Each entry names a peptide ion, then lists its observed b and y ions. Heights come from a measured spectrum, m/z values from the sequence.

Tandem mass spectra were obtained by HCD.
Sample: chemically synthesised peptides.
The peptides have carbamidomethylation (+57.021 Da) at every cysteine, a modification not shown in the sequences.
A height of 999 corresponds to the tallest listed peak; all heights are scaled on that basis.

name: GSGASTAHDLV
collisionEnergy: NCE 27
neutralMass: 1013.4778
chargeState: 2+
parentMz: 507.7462
Mz: [118.086, 145.061, 202.082, 231.170, 273.119, 346.197, 360.151, 371.690, 392.665, 407.209, 435.719, 449.207, 479.235, 483.256, 554.293, 655.341, 669.295, 742.373, 784.322, 813.410, 870.432, 897.406]
relInt: [370, 420, 180, 70, 380, 20, 80, 80, 60, 50, 270, 110, 80, 210, 190, 300, 30, 999, 140, 180, 509, 310]
label: ["y1", "b2", "b3", "y2", "b4", "y3", "b5", "y7 2+", "b9 2+", "y8 2+", "y9 2+", "b10 2+", "y10 2+", "y4", "y5", "y6", "b8", "y7", "b9", "y8", "y9", "b10"]

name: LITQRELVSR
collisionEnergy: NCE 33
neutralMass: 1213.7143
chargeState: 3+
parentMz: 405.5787
Mz: [175.119, 227.175, 262.151, 361.219, 380.227, 444.257, 474.303, 494.780, 551.322, 603.346, 741.425]
relInt: [160, 30, 50, 40, 30, 50, 50, 999, 380, 80, 10]
label: ["y1", "b2", "y2", "y3", "y6 2+", "y7 2+", "y4", "y8 2+", "y9 2+", "y5", "b6"]

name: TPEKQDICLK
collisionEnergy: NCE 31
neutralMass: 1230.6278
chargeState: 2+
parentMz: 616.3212
Mz: [147.113, 199.108, 260.197, 328.150, 420.228, 452.750, 456.245, 486.726, 517.271, 533.312, 565.797, 584.304, 648.339, 699.331, 776.397, 812.415, 904.492, 972.445, 1033.535, 1085.530]
relInt: [240, 200, 180, 120, 220, 120, 120, 40, 110, 230, 999, 70, 210, 150, 410, 80, 340, 140, 320, 90]
label: ["y1", "b2", "y2", "b3", "y3", "y7 2+", "b4", "b8 2+", "y8 2+", "y4", "y9 2+", "b5", "y5", "b6", "y6", "b7", "y7", "b8", "y8", "b9"]

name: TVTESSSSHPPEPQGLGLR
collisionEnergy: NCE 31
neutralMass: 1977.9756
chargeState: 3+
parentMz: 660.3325
Mz: [175.119, 201.123, 302.171, 345.224, 370.724, 515.330, 532.298, 600.828, 687.860, 731.376, 740.441, 774.892, 839.413, 889.937, 966.537, 1063.589]
relInt: [64, 473, 64, 21, 21, 43, 440, 75, 64, 129, 204, 451, 193, 999, 172, 838]
label: ["y1", "b2", "b3", "y3", "y7 2+", "y5", "y10 2+", "y11 2+", "y13 2+", "y14 2+", "y7", "y15 2+", "y16 2+", "y17 2+", "y9", "y10"]

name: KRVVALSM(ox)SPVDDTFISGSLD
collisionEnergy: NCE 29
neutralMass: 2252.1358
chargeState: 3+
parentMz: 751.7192
Mz: [134.045, 247.129, 391.182, 478.214, 494.784, 592.845, 650.358, 667.461, 707.872, 758.395, 831.930, 888.472, 931.988, 960.498, 988.561, 1004.014]
relInt: [169, 467, 78, 104, 65, 39, 91, 65, 104, 480, 999, 584, 117, 143, 52, 324]
label: ["y1", "y2", "y4", "y5", "b9 2+", "b11 2+", "b12 2+", "b6", "b13 2+", "b14 2+", "b15 2+", "b16 2+", "b17 2+", "b18 2+", "b9", "b19 2+"]

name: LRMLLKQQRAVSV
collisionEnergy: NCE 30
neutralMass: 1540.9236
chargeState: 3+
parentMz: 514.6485
Mz: [118.086, 201.120, 205.118, 394.225, 442.281, 458.272, 506.310, 514.317, 531.325, 584.361, 619.879, 627.401, 659.383, 669.414, 712.930, 755.496, 787.442, 915.537]
relInt: [480, 40, 659, 60, 140, 90, 130, 999, 60, 130, 270, 589, 350, 859, 569, 320, 509, 100]
label: ["y1", "b3 2+", "y2", "y7 2+", "b7 2+", "y8 2+", "b8 2+", "b4", "y5", "b9 2+", "b10 2+", "b5", "y6", "b11 2+", "b12 2+", "b6", "y7", "y8"]

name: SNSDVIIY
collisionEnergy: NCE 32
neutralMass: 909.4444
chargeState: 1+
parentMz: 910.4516
Mz: [182.081, 202.082, 289.114, 295.165, 404.141, 408.249, 503.210, 616.294, 729.378]
relInt: [20, 410, 140, 70, 999, 20, 919, 350, 40]
label: ["y1", "b2", "b3", "y2", "b4", "y3", "b5", "b6", "b7"]

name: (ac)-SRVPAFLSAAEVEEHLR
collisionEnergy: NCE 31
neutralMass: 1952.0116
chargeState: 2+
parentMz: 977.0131
Mz: [175.119, 286.151, 288.203, 385.219, 425.262, 486.269, 521.788, 553.309, 554.305, 586.309, 635.843, 683.347, 700.378, 782.416, 784.907, 813.462, 833.415, 834.441, 889.957, 900.494, 911.458, 912.492, 971.531, 982.495, 1042.568, 1053.532, 1140.564, 1171.611, 1253.648, 1270.679, 1399.722, 1400.717, 1471.754, 1528.764, 1568.807, 1665.823, 1667.875, 1778.907]
relInt: [939, 999, 140, 529, 899, 40, 70, 70, 699, 80, 60, 190, 120, 410, 300, 120, 330, 50, 250, 70, 90, 130, 100, 210, 80, 170, 360, 390, 190, 90, 390, 250, 70, 400, 689, 70, 190, 80]
label: ["y1", "b2", "y2", "b3", "y3", "b9 2+", "b10 2+", "b5", "y4", "b11 2+", "b12 2+", "y5", "b6", "y6", "y14 2+", "b7", "b15 2+", "y15 2+", "b16 2+", "b8", "y7", "y16 2+", "b9", "y8", "b10", "y9", "y10", "b11", "y11", "b12", "b13", "y12", "y13", "b14", "y14", "b15", "y15", "b16"]

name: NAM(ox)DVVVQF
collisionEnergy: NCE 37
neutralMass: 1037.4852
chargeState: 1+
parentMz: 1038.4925
Mz: [166.086, 186.087, 294.145, 333.123, 448.150, 547.218, 646.286]
relInt: [30, 240, 50, 350, 999, 370, 60]
label: ["y1", "b2", "y2", "b3", "b4", "b5", "b6"]

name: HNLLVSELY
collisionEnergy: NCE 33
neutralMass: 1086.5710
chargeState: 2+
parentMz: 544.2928
Mz: [182.081, 239.642, 252.109, 289.176, 295.165, 332.692, 365.193, 478.277, 577.346, 664.378, 793.420, 906.504]
relInt: [999, 20, 270, 40, 290, 30, 320, 619, 649, 170, 799, 180]
label: ["y1", "b4 2+", "b2", "b5 2+", "y2", "b6 2+", "b3", "b4", "b5", "b6", "b7", "b8"]

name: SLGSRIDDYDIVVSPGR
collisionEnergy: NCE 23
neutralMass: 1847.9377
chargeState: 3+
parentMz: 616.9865
Mz: [175.119, 201.123, 258.145, 307.685, 329.193, 364.227, 416.225, 504.243, 515.294, 561.757, 614.362, 618.299, 667.833, 717.367, 727.446, 729.389, 760.883, 824.918, 842.473, 844.416, 1007.479, 1122.506, 1235.590, 1334.659]
relInt: [20, 80, 20, 60, 130, 30, 500, 20, 999, 390, 619, 320, 140, 30, 70, 30, 20, 170, 30, 40, 40, 480, 260, 50]
label: ["y1", "b2", "b3", "y6 2+", "y3", "y7 2+", "y4", "b9 2+", "y5", "b10 2+", "y6", "y11 2+", "b12 2+", "b13 2+", "y7", "b7", "b14 2+", "y15 2+", "y8", "b8", "b9", "b10", "y11", "b12"]